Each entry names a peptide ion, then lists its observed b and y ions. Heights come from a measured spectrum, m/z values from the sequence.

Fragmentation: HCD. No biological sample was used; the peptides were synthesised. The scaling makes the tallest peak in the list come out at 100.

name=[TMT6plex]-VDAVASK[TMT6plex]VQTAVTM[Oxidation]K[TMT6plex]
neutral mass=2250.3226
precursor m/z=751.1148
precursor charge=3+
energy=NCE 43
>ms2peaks
329.2386:35 b1;376.2757:42 y1
444.2656:100 b2;515.3027:52 b3
523.3112:2 y2;565.3527:37 b7^2
614.3711:43 b4;614.8869:27 b8^2
624.3588:3 y3;678.9162:30 b9^2
685.4082:28 b5;723.4272:2 y4
729.4401:30 b10^2;740.4521:1 y9^2
764.9586:24 b11^2;772.4402:12 b6
794.4644:2 y5;814.4928:9 b12^2
865.0167:3 b13^2;895.5120:2 y6
1129.6981:3 b7;1228.7666:3 b8
1356.8251:2 b9
END

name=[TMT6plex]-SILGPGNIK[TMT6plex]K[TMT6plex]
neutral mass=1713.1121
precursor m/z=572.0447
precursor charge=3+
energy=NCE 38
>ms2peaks
317.2022:51 b1;367.2704:11 y2^2
376.2757:62 y1;423.8125:11 y3^2
430.2863:60 b2;480.8340:7 y4^2
509.3447:4 y5^2;543.3704:50 b3
557.8711:61 y6^2;586.3818:100 y7^2
600.3918:43 b4;642.9238:66 y8^2
669.9291:15 b9^2;699.4659:23 y9^2
733.5336:17 y2;754.4661:5 b6
868.5090:12 b7;981.5930:4 b8
1114.7349:10 y6;1171.7563:15 y7
END

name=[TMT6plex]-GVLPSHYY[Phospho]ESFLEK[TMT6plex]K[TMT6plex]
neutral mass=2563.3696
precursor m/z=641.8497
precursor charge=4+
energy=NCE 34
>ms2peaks
287.1917:2 b1;367.2704:24 y2^2
376.2757:14 y1;386.2601:18 b2
410.7476:100 b6^2;431.7917:19 y3^2
488.3338:30 y4^2;492.2792:38 b7^2
499.3441:50 b3;561.8680:25 y5^2
582.3036:41 y9^3;596.3969:4 b4
605.3840:53 y6^2;613.7941:34 b8^2
627.9899:52 y10^3;657.0006:2 y11^3
669.9053:36 y7^2;678.3154:12 b9^2
683.4290:42 b5;689.3515:17 y12^3
721.8314:5 b10^2;727.0462:2 y13^3
730.3743:2 b14^3;791.4201:46 y8^2
820.4879:10 b6;872.9518:48 y9^2
941.4813:2 y10^2;984.9973:3 y11^2
1033.5237:2 y12^2
END

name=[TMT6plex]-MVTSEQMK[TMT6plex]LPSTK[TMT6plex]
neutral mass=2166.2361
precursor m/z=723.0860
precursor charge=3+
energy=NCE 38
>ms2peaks
361.2107:33 b1;376.2757:24 y1
460.2791:20 b2;477.3234:9 y2
561.3268:13 b3;564.3555:11 y3
566.3787:7 y6^2;631.8990:7 y7^2
648.3588:7 b4;661.4082:100 y4
695.9282:9 y8^2;697.3828:67 b8^2
753.9249:35 b9^2;760.4495:4 y9^2
774.4922:22 y5;777.4014:11 b5
803.9656:7 y10^2;845.9672:4 b11^2
854.4894:11 y11^2;904.0236:13 y12^2
905.4600:15 b6;1036.5005:7 b7
END

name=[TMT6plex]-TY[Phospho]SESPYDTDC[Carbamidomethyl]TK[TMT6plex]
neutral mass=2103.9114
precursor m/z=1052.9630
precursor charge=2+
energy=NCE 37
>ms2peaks
331.2179:36 b1;376.2757:44 y1
477.3234:22 y2;574.2476:20 b2
614.7895:4 y8^2;637.3541:100 y3
661.2796:19 b3;752.3810:21 y4
790.3221:42 b4;853.4287:67 y5
877.3542:32 b5;968.4556:21 y6
974.4070:6 b6;1131.5189:8 y7
1137.4703:9 b7;1228.5718:52 y8
1252.4972:35 b8;1315.6038:21 y9
1468.5719:14 b10;1531.6783:11 y11
END

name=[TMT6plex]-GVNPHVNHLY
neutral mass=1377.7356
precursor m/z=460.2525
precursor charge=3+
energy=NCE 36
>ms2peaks
182.0812:8 y1;287.1917:8 b1
295.1652:4 y2;367.7110:53 b5^2
386.2601:20 b2;417.2452:25 b6^2
432.2242:3 y3;474.2667:59 b7^2
500.3030:100 b3;542.7961:12 b8^2
546.2671:2 y4;597.3558:13 b4
645.3355:1 y5;734.4147:24 b5
782.3944:1 y6;833.4831:10 b6
947.5260:11 b7
END

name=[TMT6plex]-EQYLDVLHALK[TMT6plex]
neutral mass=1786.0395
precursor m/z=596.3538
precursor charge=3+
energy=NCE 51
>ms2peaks
349.2315:2 y4^2;359.2128:56 b1
376.2757:52 y1;487.2714:95 b2
489.3598:44 y2;560.3969:42 y3
650.3347:55 b3;697.4558:6 y4
763.4188:16 b4;878.4457:100 b5
977.5141:8 b6
END

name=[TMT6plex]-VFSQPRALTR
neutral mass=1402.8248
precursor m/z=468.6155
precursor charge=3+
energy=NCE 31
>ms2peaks
175.1190:100 y1;276.1666:11 y2
329.2386:38 b1;357.2245:15 y6^2
389.2507:22 y3;421.2538:7 y7^2
460.2878:65 y4;464.7698:11 y8^2
472.7794:26 b6^2;476.3070:60 b2
508.2979:14 b7^2;538.3040:72 y9^2
563.3391:74 b3;564.8400:57 b8^2
615.3638:100 b9^2;691.3976:54 b4
713.4417:4 y6;1075.6007:4 y9
END